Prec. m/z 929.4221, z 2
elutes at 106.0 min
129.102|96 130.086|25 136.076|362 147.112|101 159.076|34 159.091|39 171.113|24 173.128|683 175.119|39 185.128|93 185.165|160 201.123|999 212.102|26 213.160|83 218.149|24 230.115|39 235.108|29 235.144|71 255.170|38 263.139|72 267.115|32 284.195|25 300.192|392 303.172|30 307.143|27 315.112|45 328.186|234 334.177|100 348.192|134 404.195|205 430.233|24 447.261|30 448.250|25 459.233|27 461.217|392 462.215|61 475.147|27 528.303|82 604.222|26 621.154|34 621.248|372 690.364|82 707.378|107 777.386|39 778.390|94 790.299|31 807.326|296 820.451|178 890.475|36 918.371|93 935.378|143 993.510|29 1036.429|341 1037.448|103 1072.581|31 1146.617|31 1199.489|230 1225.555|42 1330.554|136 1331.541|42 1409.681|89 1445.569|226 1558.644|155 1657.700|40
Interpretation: TVVLDMYTQWC(cam)GPC(cam)K (99%)
Mods: carbamidomethylation on C11 and carbamidomethylation on C14; Mass error: +2.0 ppm; Backbone bonds with an ion: 13 of 14; Residues the ladder does not order: T1-V2
Annotated peaks: y1 = 147.112; y2 = 307.143; y3 = 404.195; y4 = 461.217; y5 = 621.248; y6 = 807.326; y7 = 935.378; y8 = 1036.429; y9 = 1199.489; y11 = 1445.569; y12 = 1558.644; y13 = 1657.700; b2 = 201.123; b3 = 300.192; b5 = 528.303; y1-H2O = 129.102; y1-NH3 = 130.086; y5-NH3 = 604.222; y6-NH3 = 790.299; a2 = 173.128; internal VL-CO = 185.165; internal TQ-H2O = 212.102; internal VL = 213.160; internal TQ = 230.115; internal C(cam)GP = 315.112; internal VLD = 328.186; Imm-Y = 136.076; Imm-W = 159.091
Further peaks fit a co-eluting peptide: LAYVALDYEQELETAK (2+), giving b2 = 185.128; y2 = 218.149; b3 = 348.192; b4 = 447.261; y6 = 690.364; y10 = 1225.555; y12 = 1409.681

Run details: Sample source (organism): Glycine max. Recorded for this sample: material: leaf; setting: growth chamber, vermiculite; time: 28 days after planting. Proteolysis: trypsin. Note that the instrument was Q Exactive HF.